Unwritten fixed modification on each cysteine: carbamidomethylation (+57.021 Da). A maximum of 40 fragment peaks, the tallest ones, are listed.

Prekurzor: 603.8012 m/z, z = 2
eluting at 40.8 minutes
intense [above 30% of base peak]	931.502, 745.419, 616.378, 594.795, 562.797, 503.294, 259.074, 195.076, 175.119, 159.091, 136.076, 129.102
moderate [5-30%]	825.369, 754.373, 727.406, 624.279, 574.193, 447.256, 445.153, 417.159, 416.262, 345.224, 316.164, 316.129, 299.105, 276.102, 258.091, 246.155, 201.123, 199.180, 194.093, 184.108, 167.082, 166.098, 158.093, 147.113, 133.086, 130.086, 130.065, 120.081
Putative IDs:
- QM(ox)WELSAVAR (99%)
Formula: C52H83N15O16S
Monoisotopic mass: 1205.5863 Da
Mass error: +1.3 ppm
Bonds covered: 8 of 9
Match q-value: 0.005
Source protein: Annexin A6 (ANXA6, P08133)
Protein positions: 341-350
Observed mass: 1205.588 Da
Order not fixed by the main ion series: Q1-M2
Peak labels: 616.378: y(6); 931.502: y(8); 159.091: imm W; 503.294: y(5); 745.419: y(7); 594.795: p-H2O^2; 175.119: y(1); 259.074: b(2)-NH3; 445.153: b(3)-NH3; 316.129: int. WE; 276.102: b(2); 416.262: y(4); 246.155: y(2); 258.091: b(2)-H2O; 345.224: y(3); 727.406: y(7)-H2O; 201.123: int. LS; 158.093: y(1)-NH3; 574.193: b(4)-NH3

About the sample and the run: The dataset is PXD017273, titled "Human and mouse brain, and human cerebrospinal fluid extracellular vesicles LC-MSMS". The study covers Homo sapiens and Mus musculus. The sample: material: cerebrospinal fluid extracellular vesicles; extract: phosphatidylserine affinity capture (MagCapture), in-gel digestion. Protease: trypsin. Acquisition details: instrument Q Exactive HF, fragmentation HCD.